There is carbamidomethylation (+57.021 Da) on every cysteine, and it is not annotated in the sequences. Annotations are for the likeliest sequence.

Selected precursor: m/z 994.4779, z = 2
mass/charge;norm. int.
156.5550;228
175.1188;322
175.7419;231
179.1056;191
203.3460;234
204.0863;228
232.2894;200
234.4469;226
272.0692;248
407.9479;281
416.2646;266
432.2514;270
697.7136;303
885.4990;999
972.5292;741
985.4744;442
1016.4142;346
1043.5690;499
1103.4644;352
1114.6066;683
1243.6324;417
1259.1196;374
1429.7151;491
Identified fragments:
175.1188,y1 +R
416.2646,y3 +IQ
885.4990,y7
972.5292,y8 +S
1043.5690,y9 +A
1114.6066,y10 +A
1243.6324,y11 +E
1429.7151,y13 +GE
1016.4142,b10
1103.4644,b11 +S
985.4744,p-H2O++
Likeliest peptide: GKEDEGEEAASPMLQIQR
Chance of being right: 90%
Alternatives: none found
Mods: none
Error: +4.8 ppm
Bonds covered: 8 of 17
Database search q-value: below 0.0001
Source protein: Cytoplasmic dynein 1 heavy chain 1 (Dync1h1, Q9JHU4)
Species: Mus musculus
Residues whose order the peaks leave open: G1-E5, G6-E7, P12-Q15, I16-Q17

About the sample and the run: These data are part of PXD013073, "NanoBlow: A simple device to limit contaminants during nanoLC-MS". The sample comes from Mus musculus. Sample details: material: brain tryptic digest; dose: 100 ng peptide injected. enzyme=trypsin. Fragmentation was carried out by HCD, with Q Exactive as the instrument.